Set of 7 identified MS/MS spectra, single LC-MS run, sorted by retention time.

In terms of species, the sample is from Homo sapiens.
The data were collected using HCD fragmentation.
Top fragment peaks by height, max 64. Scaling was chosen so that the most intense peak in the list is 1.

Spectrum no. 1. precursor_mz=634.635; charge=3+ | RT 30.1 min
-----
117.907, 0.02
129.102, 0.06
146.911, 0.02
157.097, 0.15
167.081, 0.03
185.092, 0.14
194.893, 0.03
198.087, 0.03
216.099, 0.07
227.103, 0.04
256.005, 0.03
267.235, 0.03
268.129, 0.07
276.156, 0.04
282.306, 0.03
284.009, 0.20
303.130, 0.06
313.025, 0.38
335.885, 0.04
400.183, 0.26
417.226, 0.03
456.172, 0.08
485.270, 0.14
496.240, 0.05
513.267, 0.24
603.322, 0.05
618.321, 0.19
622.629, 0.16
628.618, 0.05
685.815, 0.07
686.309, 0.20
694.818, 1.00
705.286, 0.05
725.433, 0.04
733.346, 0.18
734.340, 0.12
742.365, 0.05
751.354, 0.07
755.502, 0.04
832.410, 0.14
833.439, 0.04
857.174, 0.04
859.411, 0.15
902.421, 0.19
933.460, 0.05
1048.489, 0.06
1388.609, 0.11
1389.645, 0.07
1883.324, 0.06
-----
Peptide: PSTNIPENDTVDGREEK as its M+1 isotope
Conf.: 90%
Explained intensity: 70% | Protein match: Protein TFG (TFG, Q92734) | Neutral mass: 1900.883 Da (M+1 peak) | Residues whose order the peaks leave open: T3-N4, P6-N8, G13-E15, E16-K17
Labelled peaks: 276.16 y2; 618.32 y5; 733.35 y6; 832.41 y7; 933.46 y8; 1048.49 y9; 1388.61 y12; 694.82 y12^2+; 751.35 y13^2+; 902.42 y16^2+; 185.09 b2; 400.18 b4; 513.27 b5; 129.10 y1-18; 685.82 y12-18^2+; 686.31 y12-17^2+; 742.37 y13-18^2+; 167.08 b2-18; 268.13 b3-18; 496.24 b5-17; 157.10 a2; 485.27 a5; 628.62 parent-17^3+; 198.09 internal-TN-18; 216.10 internal-TN; 227.10 internal-PE; 303.13 internal-STN; 456.17 internal-PEND

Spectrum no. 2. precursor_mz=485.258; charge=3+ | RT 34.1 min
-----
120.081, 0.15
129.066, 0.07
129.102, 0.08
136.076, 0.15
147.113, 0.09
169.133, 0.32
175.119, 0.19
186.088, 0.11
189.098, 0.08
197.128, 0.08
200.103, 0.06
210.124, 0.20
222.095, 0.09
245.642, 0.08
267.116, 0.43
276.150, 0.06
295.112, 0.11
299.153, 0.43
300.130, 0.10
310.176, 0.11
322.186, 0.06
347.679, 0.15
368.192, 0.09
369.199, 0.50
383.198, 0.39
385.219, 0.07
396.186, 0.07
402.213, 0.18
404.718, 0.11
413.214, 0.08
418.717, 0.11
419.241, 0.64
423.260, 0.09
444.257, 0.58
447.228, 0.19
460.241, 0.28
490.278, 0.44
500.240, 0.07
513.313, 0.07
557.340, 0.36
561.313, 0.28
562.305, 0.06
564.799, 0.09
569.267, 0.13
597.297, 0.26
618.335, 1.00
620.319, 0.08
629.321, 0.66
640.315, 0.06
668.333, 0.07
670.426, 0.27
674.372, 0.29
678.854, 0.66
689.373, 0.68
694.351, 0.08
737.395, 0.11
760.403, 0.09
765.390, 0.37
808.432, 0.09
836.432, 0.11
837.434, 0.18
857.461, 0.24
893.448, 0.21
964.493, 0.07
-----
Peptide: PVERDPAAGAAPFR
Conf.: 99%
Explained intensity: 66% | Protein match: Zinc finger protein 511 (ZNF511, Q8NB15) | Neutral mass: 1452.752 Da | Residues whose order the peaks leave open: R4-D5
Labelled peaks: 175.12 y1; 322.19 y2; 419.24 y3; 210.12 y3^2+; 490.28 y4; 245.64 y4^2+; 561.31 y5; 618.34 y6; 689.37 y7; 760.40 y8; 857.46 y9; 564.80 y11^2+; 629.32 y12^2+; 678.85 y13^2+; 197.13 b2; 597.30 b5; 299.15 b5^2+; 694.35 b6; 347.68 b6^2+; 765.39 b7; 383.20 b7^2+; 836.43 b8; 418.72 b8^2+; 893.45 b9; 447.23 b9^2+; 964.49 b10; 402.21 y3-17; 620.32 y12-18^2+; 169.13 a2; 737.40 a7; 808.43 a8; 129.07 internal-AG; 200.10 internal-AAG; 368.19 internal-PAAGA; 385.22 internal-VER; 120.08 imm. F

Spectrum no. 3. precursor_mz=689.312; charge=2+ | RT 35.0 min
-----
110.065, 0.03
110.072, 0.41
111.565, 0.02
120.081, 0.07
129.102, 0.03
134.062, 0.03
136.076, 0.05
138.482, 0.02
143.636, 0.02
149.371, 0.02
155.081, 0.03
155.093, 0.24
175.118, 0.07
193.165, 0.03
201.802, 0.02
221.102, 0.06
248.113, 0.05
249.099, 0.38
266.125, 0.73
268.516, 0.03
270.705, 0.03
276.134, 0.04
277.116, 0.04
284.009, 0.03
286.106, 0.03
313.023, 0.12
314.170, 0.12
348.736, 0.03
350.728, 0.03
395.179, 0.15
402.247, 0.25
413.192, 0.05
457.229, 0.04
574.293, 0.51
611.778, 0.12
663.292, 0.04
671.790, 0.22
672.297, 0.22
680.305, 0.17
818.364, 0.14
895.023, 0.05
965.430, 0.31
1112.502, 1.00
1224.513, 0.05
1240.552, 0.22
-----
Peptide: HQFFEDGDVQR
Conf.: 99%
Explained intensity: 78% | Protein match: Zinc finger protein 511 (ZNF511, Q8NB15) | Neutral mass: 1376.609 Da | Residues whose order the peaks leave open: E5-D6, G7-D8, V9-Q10
Labelled peaks: 175.12 y1; 402.25 y3; 574.29 y5; 818.36 y7; 965.43 y8; 1112.50 y9; 1240.55 y10; 266.13 b2; 413.19 b3; 672.30 y6-17; 611.78 y10-18^2+; 248.11 b2-18; 249.10 b2-17; 395.18 b3-18; 680.31 parent-18^2+; 276.13 internal-QF; 277.12 internal-FE; 110.07 imm. H; 120.08 imm. F

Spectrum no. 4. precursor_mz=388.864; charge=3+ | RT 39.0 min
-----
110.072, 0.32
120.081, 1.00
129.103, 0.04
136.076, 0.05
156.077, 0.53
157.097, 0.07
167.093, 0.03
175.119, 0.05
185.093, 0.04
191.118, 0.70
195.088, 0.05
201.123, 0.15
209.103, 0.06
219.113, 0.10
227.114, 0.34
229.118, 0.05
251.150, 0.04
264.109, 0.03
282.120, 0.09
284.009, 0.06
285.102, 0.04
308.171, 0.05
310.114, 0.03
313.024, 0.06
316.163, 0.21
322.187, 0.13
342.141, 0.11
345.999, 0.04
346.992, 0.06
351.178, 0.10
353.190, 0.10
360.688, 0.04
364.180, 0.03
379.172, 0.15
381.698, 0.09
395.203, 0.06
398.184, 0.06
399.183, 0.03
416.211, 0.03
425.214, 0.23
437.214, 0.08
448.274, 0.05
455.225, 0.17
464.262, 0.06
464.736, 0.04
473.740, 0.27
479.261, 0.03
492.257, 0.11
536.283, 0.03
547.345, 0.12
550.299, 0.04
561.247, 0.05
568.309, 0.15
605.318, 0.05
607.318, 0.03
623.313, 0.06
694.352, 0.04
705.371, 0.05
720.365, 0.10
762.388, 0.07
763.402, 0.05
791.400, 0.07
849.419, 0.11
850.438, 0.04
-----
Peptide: AFPSGHLLDAH
Conf.: 99%
Explained intensity: 79% | Protein match: Zinc finger protein 511 (ZNF511, Q8NB15) | Neutral mass: 1163.570 Da | Residues whose order the peaks leave open: A1-F2
Labelled peaks: 156.08 y1; 227.11 y2; 342.14 y3; 455.23 y4; 568.31 y5; 705.37 y6; 353.19 y6^2+; 762.39 y7; 381.70 y7^2+; 849.42 y8; 425.21 y8^2+; 473.74 y9^2+; 219.11 b2; 316.16 b3; 209.10 y2-18; 437.21 y4-18; 550.30 y5-18; 416.21 y8-18^2+; 464.74 y9-18^2+; 191.12 a2; 157.10 internal-PS-28; 167.09 internal-GH-28; 185.09 internal-PS; 195.09 internal-GH; 201.12 internal-LD-28; 229.12 internal-LD; 251.15 internal-HL; 264.11 internal-SGH-18; 282.12 internal-SGH; 308.17 internal-GHL; 379.17 internal-PSGH; 395.20 internal-SGHL; 479.26 internal-HLLD; 492.26 internal-PSGHL; 110.07 imm. H; 120.08 imm. F

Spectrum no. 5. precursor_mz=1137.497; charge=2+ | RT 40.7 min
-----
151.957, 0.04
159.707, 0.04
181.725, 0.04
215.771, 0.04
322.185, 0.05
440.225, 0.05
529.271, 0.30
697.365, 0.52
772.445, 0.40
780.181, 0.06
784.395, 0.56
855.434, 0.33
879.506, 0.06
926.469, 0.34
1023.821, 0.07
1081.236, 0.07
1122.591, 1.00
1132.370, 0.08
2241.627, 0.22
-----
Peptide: EGEAM[Oxidation]EIC[Carbamidomethyl]SEPVAASPAPAGER
Conf.: 90%
Explained intensity: 71% | Protein match: Zinc finger protein 511 (ZNF511, Q8NB15) | Neutral mass: 2272.979 Da | Residues whose order the peaks leave open: E1-E10, P11-V12, P16-A17, P18-R22
Labelled peaks: 529.27 y5; 697.37 y7; 784.40 y8; 855.43 y9; 926.47 y10; 1122.59 y12

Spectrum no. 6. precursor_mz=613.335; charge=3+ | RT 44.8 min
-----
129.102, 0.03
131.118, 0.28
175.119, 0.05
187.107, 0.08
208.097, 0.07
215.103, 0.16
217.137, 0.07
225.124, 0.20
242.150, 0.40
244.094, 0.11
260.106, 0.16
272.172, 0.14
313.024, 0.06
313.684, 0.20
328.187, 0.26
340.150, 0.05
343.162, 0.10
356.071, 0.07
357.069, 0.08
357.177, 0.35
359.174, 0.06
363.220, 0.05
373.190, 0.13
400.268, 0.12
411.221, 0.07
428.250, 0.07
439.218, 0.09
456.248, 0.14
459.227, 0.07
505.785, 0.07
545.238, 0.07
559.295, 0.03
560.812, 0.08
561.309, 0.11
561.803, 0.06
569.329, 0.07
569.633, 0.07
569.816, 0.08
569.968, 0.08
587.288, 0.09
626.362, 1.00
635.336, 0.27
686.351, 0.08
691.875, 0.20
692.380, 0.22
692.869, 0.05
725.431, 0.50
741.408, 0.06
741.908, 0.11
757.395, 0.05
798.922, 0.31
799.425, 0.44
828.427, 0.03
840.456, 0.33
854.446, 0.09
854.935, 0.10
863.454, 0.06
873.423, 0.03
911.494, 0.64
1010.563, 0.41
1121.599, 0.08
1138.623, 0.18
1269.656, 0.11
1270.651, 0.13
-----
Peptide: LQDVIMQVADVPEKPR
Conf.: 99%
Explained intensity: 84% | Protein match: Zinc finger protein 511 (ZNF511, Q8NB15) | Neutral mass: 1836.983 Da | Residues whose order the peaks leave open: L1-Q2, P12-E13
Labelled peaks: 175.12 y1; 272.17 y2; 400.27 y3; 626.36 y5; 313.68 y5^2+; 725.43 y6; 363.22 y6^2+; 840.46 y7; 911.49 y8; 1010.56 y9; 505.79 y9^2+; 1138.62 y10; 569.82 y10^2+; 1269.66 y11; 635.34 y11^2+; 691.88 y12^2+; 741.41 y13^2+; 798.92 y14^2+; 242.15 b2; 357.18 b3; 456.25 b4; 569.33 b5; 828.43 b7; 1121.60 y10-17; 560.81 y10-18^2+; 854.45 y15-17^2+; 225.12 b2-17; 340.15 b3-17; 439.22 b4-17; 428.25 a4; 187.11 internal-DV-28; 215.10 internal-DV; 244.09 internal-QD; 260.11 internal-MQ; 328.19 internal-DVI; 343.16 internal-QDV; 359.17 internal-MQV; 373.19 internal-IMQ; 459.23 internal-DVIM; 561.31 y10-18^2+ isotope; 692.38 y12^2+ isotope; 799.43 y14^2+ isotope; 1270.65 y11 isotope

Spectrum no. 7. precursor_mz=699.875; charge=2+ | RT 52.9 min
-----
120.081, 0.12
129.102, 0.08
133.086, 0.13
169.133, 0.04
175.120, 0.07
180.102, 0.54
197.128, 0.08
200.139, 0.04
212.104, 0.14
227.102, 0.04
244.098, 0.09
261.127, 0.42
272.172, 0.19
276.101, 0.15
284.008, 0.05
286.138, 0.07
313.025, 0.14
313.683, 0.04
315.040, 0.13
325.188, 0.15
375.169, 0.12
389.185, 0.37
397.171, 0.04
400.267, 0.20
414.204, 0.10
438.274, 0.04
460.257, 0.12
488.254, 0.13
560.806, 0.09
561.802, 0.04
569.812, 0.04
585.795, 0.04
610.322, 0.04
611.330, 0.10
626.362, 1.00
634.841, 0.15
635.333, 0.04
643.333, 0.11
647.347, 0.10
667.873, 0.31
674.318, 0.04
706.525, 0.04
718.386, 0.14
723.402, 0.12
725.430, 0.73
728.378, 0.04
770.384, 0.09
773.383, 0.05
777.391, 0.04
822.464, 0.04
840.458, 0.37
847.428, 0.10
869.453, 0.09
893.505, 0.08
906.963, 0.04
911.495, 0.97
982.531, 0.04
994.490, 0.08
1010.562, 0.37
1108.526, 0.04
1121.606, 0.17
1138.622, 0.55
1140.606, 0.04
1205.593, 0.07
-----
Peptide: IM[Oxidation]QVADVPEKPR
Conf.: 99%
Explained intensity: 69% | Protein match: Zinc finger protein 511 (ZNF511, Q8NB15) | Neutral mass: 1397.735 Da | Residues whose order the peaks leave open: P8-E9
Labelled peaks: 175.12 y1; 272.17 y2; 400.27 y3; 626.36 y5; 725.43 y6; 840.46 y7; 911.50 y8; 1010.56 y9; 1138.62 y10; 569.81 y10^2+; 643.33 y11^2+; 261.13 b2; 389.19 b3; 488.25 b4; 674.32 b6; 773.38 b7; 1121.61 y10-17; 560.81 y10-18^2+; 611.33 y11-64^2+; 197.13 b2-64; 325.19 b3-64; 610.32 b6-64; 460.26 a4; 667.87 parent-64^2+; 227.10 internal-PE; 276.10 internal-M[Oxidation]Q; 286.14 internal-VAD; 375.17 internal-M[Oxidation]QV